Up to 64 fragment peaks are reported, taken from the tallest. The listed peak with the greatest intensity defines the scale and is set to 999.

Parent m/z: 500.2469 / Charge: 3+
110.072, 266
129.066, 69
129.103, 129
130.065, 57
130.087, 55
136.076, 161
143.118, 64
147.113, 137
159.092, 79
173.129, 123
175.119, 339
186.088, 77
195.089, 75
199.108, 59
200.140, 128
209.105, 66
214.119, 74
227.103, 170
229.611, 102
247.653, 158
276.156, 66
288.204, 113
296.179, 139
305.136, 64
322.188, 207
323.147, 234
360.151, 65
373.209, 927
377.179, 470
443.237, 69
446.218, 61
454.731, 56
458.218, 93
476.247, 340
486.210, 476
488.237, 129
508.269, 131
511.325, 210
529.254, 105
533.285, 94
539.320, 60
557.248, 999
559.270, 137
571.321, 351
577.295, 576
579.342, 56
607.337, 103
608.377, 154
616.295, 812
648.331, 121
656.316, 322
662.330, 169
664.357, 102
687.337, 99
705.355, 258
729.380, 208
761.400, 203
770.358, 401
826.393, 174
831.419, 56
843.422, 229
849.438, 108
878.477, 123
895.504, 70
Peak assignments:
* 147.113 = y1
* 276.156 = y2
* 373.209 = y3
* 488.237 = y4
* 559.270 = y5
* 616.295 = y6
* 729.380 = y7
* 843.422 = y8
* 195.089 = b2
* 323.147 = b3
* 486.210 = b4
* 557.248 = b5
* 656.316 = b6
* 770.358 = b7
* 129.103 = y1-H2O
* 130.087 = y1-NH3
* 826.393 = y8-NH3
* 305.136 = b3-H2O
* 458.218 = a4
* 529.254 = a5
* 129.066 = internal-GA
* 186.088 = internal-GQ
* 199.108 = internal-PE-CO
* 214.119 = internal-VN
* 227.103 = internal-PE
* 110.072 = imm. H
* 136.076 = imm. Y
Sequence: HGQYAVNLGADPEK
Probability correct: 99%
Other possibilities: -
Modifications: none
Molecular formula: C65H99N19O22
Mass error: -1.6 ppm
Intensity explained: 54%
Bond coverage: 12 of 13
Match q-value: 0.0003
Measured neutral mass: 1497.719 Da
Order taken from the database: H1-G2

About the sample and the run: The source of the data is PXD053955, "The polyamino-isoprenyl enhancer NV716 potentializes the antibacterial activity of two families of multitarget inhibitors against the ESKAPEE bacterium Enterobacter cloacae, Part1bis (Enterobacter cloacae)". This one is from Enterobacter cloacae. Conditions of this sample: strain: ATCC 23355; material: cell lysate; extract: streptavidin enrichment of click-labelled proteins. Peptides were produced with trypsin as the protease. Instrument = Q Exactive Plus. Fragment peaks have been charge-reduced to 1+ wherever their charge could be determined.